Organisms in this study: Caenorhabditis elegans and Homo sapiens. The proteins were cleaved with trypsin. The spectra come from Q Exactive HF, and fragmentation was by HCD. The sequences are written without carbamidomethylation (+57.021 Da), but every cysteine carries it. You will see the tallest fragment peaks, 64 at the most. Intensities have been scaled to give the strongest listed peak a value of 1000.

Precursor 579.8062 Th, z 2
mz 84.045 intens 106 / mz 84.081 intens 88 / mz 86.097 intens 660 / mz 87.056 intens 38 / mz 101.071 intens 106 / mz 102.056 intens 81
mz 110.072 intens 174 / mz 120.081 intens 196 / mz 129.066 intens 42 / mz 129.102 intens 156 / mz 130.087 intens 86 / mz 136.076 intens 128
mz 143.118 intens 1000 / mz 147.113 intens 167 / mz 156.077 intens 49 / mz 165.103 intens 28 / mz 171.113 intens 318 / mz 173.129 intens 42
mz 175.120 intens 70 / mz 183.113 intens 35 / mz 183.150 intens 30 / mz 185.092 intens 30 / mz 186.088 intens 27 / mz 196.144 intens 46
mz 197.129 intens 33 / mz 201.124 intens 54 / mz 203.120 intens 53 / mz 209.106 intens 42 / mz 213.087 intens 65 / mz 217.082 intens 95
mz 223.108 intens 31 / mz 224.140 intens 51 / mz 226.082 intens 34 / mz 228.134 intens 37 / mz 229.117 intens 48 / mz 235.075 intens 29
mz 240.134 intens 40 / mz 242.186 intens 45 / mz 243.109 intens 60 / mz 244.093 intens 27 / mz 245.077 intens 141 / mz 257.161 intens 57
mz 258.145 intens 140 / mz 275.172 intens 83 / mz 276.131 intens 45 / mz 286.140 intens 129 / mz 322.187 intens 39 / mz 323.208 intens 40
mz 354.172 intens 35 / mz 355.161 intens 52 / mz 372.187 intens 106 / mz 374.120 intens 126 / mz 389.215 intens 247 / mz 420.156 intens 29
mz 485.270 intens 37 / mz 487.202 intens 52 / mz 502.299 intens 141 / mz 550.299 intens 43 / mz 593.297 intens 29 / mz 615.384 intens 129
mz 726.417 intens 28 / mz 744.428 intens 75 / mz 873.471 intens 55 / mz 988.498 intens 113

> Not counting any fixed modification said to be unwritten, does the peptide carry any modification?
No, none to report.

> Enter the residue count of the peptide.
The peptide is 10 residues long.

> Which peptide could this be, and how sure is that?
* GLDEELLNQK, probability 99%

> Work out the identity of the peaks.
m/z 147.11: y(1)+
m/z 275.17: y(2)+
m/z 389.22: y(3)+
m/z 502.30: y(4)+
m/z 615.38: y(5)+
m/z 744.43: y(6)+
m/z 873.47: y(7)+
m/z 988.50: y(8)+
m/z 171.11: b(2)+
m/z 286.14: b(3)+
m/z 129.10: y(1)-H2O+
m/z 130.09: y(1)-NH3+
m/z 257.16: y(2)-H2O+
m/z 372.19: y(3)-NH3+
m/z 485.27: y(4)-NH3+
m/z 726.42: y(6)-H2O+
m/z 143.12: a(2)+
m/z 258.15: a(3)+
m/z 201.12: internal LD-CO
m/z 217.08: internal DE-CO
m/z 228.13: internal LN
m/z 229.12: internal LD
m/z 243.11: internal NQ
m/z 245.08: internal DE
m/z 374.12: internal DEE
m/z 487.20: internal LDEE
m/z 84.05: E-H2O immonium
m/z 84.08: K-NH3 immonium
m/z 86.10: L/I immonium
m/z 87.06: N immonium
m/z 101.07: Q immonium
m/z 102.06: E immonium

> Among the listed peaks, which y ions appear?
y1, y2, y3, y4, y5, y6, y7 and y8.

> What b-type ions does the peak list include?
b2 and b3.

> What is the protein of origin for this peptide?
Methyltransferase-like protein 13 (CELE_Y34B4A.7, Q9N470, Caenorhabditis elegans), residues 63 to 72.